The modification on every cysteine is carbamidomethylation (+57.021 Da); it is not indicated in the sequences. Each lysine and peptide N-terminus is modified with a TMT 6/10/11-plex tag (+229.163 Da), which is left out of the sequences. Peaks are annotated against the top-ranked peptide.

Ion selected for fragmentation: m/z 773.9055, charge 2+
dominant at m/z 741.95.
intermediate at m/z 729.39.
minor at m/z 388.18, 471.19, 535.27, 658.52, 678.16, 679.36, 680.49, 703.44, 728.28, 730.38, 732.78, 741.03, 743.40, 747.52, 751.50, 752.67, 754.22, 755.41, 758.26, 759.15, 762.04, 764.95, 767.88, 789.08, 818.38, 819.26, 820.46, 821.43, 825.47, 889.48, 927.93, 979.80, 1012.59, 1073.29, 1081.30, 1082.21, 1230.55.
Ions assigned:
m/z 729.39: y6
m/z 1012.59: y9 +PAD
m/z 535.27: b3 +SAM[+15.9949]
m/z 818.38: b6 +PAD
m/z 764.95: precursor-H2O++
m/z 730.38: y6 13C
m/z 819.26: b6 13C
Peptide matches:
* SAM[+15.9949]PADAPLCLR (prob. 99%)
Calculated monoisotopic mass: 1545.7846 Da
Share of listed intensity explained: 23%
Bonds covered: 2 of 11
Precursor neutral mass: 1545.796 Da

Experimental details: The origin of the sample is Homo sapiens. Recorded for this sample: material: formalin-fixed paraffin-embedded tumour tissue; clinical group: soft tissue sarcoma; mixed: 10 sarcoma patient samples plus pooled reference; fraction: high-pH fraction 04. The enzyme used for digestion was trypsin. Fragmentation by CID; spectra measured on Orbitrap Fusion Lumos. Fragment masses are of low resolution, good to about 0.5 m/z.